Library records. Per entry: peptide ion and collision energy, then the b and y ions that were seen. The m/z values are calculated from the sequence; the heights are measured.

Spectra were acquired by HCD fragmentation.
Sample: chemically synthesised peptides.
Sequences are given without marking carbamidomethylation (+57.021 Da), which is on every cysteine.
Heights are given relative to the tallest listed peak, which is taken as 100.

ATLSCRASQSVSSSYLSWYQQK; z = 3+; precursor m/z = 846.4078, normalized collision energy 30
147.1128 13 y1
173.0921 14 b2
275.1714 17 y2
403.2299 19 y3
488.2375 9 b9++
531.7535 25 b10++
558.2797 10 y8++
566.2933 40 y4
624.8037 17 b12++
689.3399 9 b6
752.3726 38 y5
760.3770 11 b7
839.4046 100 y6
847.4091 28 b8
952.4887 52 y7
975.4677 19 b9
1062.4996 25 b10
1115.5520 27 y8
1126.5237 17 y19++
1161.5681 27 b11
1183.0657 9 y20++
1202.5841 15 y9
1248.6001 12 b12
1289.6161 13 y10
1376.6481 38 y11
1422.6642 10 b14

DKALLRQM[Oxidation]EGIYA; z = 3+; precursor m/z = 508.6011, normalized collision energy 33
244.1292 20 b2
253.1183 100 y2
315.1663 15 b3
349.2214 1 b6++
413.2507 4 b7++
428.2504 9 b4
486.7684 11 b8++
541.3344 3 b5
551.2897 14 b9++
579.8004 92 b10++
636.3425 28 b11++
697.4355 5 b6
704.8845 1 y12++
717.8741 2 b12++
825.4941 2 b7
972.5295 1 b8
1101.5721 1 b9
1158.5936 9 b10
1271.6776 2 b11

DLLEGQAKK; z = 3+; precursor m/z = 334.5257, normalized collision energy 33
147.1128 58 y1
229.1183 25 b2
266.1661 10 y5++
275.2078 40 y2
330.6874 9 y6++
346.2449 35 y3
387.2294 10 y7++
471.2449 2 b4
474.3035 5 y4
531.3250 100 y5
660.3675 73 y6
773.4516 3 y7

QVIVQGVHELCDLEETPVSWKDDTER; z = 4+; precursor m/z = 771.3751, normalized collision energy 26
175.1190 27 y1
228.1343 90 b2
341.2183 42 b3
405.2092 24 y3
440.2867 31 b4
518.7383 20 y8++
520.2361 12 y4
616.7990 95 y10++
635.2631 26 y5
667.3228 61 y11++
731.8441 51 y12++
763.3581 50 y6
787.0217 46 y19+++
796.3654 79 y13++
820.0446 8 y20+++
839.0517 91 y21+++
852.9074 37 y14++
875.4274 10 b15++
881.7379 59 y22+++
910.4209 57 y15++
914.7607 84 y23+++
949.4374 20 y7
952.4554 100 y24+++
985.4782 12 y25+++
990.4362 28 y16++
1036.4694 32 y8
1046.9783 17 y17++
1232.5906 36 y10

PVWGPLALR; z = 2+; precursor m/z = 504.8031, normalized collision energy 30
175.1190 9 y1
197.1284 32 b2
383.2078 4 b3
440.2292 7 b4
569.3770 13 y5
626.3984 35 y6
812.4777 100 y7
911.5461 14 y8

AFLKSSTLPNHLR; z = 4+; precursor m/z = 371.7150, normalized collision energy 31
175.1190 24 y1
213.1346 5 y3++
219.1128 6 b2
270.1561 2 y4++
284.1680 2 y7+++
288.2030 12 y2
318.6824 40 y5++
332.1969 1 b3
375.2245 6 y6++
384.8876 3 y10+++
422.5823 1 y11+++
425.2619 17 y3
425.7483 2 y7++
437.2469 1 b12+++
469.2643 3 y8++
512.7803 7 y9++
539.3049 24 y4
547.3239 1 b5
576.8278 5 y10++
636.3576 100 y5
749.4417 8 y6
850.4894 5 y7
937.5214 4 y8
1024.5535 7 y9